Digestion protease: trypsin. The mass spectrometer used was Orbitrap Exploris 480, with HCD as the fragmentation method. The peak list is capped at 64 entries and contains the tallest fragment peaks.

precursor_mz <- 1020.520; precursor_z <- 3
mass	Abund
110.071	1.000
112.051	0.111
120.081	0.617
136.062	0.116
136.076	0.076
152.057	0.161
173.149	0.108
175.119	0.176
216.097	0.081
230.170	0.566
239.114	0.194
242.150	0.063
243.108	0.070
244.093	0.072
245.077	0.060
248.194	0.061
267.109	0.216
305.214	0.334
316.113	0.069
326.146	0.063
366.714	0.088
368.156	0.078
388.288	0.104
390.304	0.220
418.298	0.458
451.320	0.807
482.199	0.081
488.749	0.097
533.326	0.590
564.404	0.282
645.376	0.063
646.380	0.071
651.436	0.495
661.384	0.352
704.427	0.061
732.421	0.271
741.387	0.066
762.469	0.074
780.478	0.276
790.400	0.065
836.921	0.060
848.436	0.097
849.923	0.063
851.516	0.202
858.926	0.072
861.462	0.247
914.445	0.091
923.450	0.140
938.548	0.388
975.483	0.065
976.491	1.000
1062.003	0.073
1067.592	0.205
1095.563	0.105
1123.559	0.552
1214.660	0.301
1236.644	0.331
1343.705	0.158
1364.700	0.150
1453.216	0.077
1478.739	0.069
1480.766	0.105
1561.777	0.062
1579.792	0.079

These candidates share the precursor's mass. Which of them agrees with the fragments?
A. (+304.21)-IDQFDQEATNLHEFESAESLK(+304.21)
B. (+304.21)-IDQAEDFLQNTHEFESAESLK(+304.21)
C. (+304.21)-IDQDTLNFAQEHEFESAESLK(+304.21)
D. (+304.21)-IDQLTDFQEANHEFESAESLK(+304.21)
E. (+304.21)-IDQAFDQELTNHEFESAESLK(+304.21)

Best fit: B

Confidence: secure
Annotation: 451.320 -> y1 | 564.404 -> y2 | 651.436 -> y3 | 780.478 -> y4 | 851.516 -> y5 | 938.548 -> y6 | 1067.592 -> y7 | 1214.660 -> y8 | 1343.705 -> y9 | 1480.766 -> y10 | 848.436 -> y12++ | 418.298 -> b1 | 533.326 -> b2 | 661.384 -> b3 | 732.421 -> b4 | 861.462 -> b5 | 976.491 -> b6 | 1123.559 -> b7 | 1236.644 -> b8 | 1364.700 -> b9 | 1478.739 -> b10 | 1579.792 -> b11 | 858.926 -> b12++ | 923.450 -> b13++ | 762.469 -> y4-H2O | 1561.777 -> b11-H2O | 849.923 -> b12-H2O++ | 914.445 -> b13-H2O++ | 390.304 -> a1 | 704.427 -> a4 | 1095.563 -> a7 | 216.097 -> int. NT | 239.114 -> int. TH | 242.150 -> int. LQ | 243.108 -> int. QN | 244.093 -> int. DQ | 245.077 -> int. ED | 267.109 -> int. HE | 316.113 -> int. AED | 368.156 -> int. THE | 482.199 -> int. NTHE | 110.071 -> imm H | 120.081 -> imm F | 305.214 -> whole tag